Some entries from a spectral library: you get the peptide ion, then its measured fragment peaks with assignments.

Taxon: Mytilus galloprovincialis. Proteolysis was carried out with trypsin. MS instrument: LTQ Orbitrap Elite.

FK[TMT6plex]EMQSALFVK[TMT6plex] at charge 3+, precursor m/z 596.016
101.070 148 Imm-Q
102.055 152 Imm-E
104.053 215 Imm-M
110.071 253
120.081 551 Imm-F
136.076 64
198.087 60 internal-QS-H2O
216.099 70 internal-QS
230.170 809 tag ion
243.080 76
243.923 53
248.180 150
251.247 600
253.254 62
255.261 817
256.454 47
257.267 75
261.268 999
330.270 124
344.461 55
363.886 52
376.276 710 y1
386.260 135
393.975 57
418.811 49
439.997 65
460.678 46
475.344 788 y2
483.312 55
487.307 111 internal-K[TMT6plex]E
505.333 293 b2
513.717 55
515.301 114
518.507 47
524.983 54
527.497 63
576.585 52
606.380 100 a3
622.412 985 y3
634.376 693 b3
668.955 58
735.495 469 y4
737.417 105 a4
765.414 100 b4
835.758 65
857.756 57
857.845 60
859.877 65
868.432 57
885.903 57
893.476 101 b5
893.561 126 y6
933.293 56
980.513 82 b6
1040.732 64
1107.572 70
1233.936 76
1303.111 73
1432.067 79
1503.579 87
1602.411 91
1667.559 81
1689.104 98
1726.883 82
How sure: firm